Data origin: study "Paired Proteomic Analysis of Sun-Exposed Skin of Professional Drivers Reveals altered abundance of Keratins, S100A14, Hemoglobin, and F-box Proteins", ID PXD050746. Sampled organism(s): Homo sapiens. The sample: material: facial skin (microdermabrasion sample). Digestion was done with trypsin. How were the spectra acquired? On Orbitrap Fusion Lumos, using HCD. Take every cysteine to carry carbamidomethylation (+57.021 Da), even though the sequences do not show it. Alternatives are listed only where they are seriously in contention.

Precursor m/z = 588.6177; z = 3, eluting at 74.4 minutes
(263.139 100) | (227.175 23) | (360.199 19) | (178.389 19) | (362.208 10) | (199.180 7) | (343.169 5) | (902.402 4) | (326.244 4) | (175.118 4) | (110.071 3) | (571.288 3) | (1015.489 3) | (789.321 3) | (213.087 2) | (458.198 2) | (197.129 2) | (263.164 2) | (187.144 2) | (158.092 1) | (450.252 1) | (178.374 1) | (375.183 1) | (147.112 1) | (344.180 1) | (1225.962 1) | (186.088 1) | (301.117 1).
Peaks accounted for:
- 110.071: immonium H
- 158.092: y1-NH3
- 175.118: y1
- 213.087: b2
- 375.183: b8 2+
- 789.321: y5
- 902.402: y6
- 1015.489: y7
Peptide call: PDSIGAAHLIFCCFR
Estimated confidence: probable
Molecular formula: C78H118N22O21S2
Calculated mass: 1762.8283 Da
Precursor error: +1.7 ppm
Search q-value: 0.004
Measured neutral mass: 1762.831 Da
Order not fixed by the main ion series: P1-D2, S3-H8, F11-F14